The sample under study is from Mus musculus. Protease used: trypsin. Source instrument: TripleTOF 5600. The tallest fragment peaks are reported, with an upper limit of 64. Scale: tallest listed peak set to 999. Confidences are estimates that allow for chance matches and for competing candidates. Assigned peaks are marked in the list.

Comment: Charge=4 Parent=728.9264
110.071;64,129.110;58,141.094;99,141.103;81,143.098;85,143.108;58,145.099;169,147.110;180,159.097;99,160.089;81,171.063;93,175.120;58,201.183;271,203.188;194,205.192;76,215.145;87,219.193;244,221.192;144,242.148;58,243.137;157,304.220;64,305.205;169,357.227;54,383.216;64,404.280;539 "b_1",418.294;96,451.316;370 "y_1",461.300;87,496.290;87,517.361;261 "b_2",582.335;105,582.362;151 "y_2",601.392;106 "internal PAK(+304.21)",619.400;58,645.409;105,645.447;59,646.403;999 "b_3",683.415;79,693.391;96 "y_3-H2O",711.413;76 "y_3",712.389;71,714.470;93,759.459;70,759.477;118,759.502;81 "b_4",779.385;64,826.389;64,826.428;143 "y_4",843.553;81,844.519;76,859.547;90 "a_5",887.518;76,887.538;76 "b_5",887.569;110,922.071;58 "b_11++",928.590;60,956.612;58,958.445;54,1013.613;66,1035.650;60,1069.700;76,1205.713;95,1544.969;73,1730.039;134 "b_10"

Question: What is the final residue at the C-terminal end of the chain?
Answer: K = lysine.

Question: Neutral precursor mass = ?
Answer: M = (m/z − 1.00728) × 4 = 2911.676 Da.

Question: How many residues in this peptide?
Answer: A total of 17 residues.

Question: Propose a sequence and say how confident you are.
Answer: (+304.21)-VLELQPAK(+304.21)LELIMDEMK(+304.21)
Posterior probability: 0.99
Other contenders: nothing close

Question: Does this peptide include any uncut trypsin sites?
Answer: The sequence shows 1: after K8.

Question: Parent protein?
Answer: Pumilio homolog 3 (Pum3, Q8BKS9), residues 293 to 309; it is shared, with other genes numbering 1.

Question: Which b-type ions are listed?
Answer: b1, b2, b3, b4, b5, b10 and b11.

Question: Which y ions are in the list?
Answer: y1, y2, y3 and y4.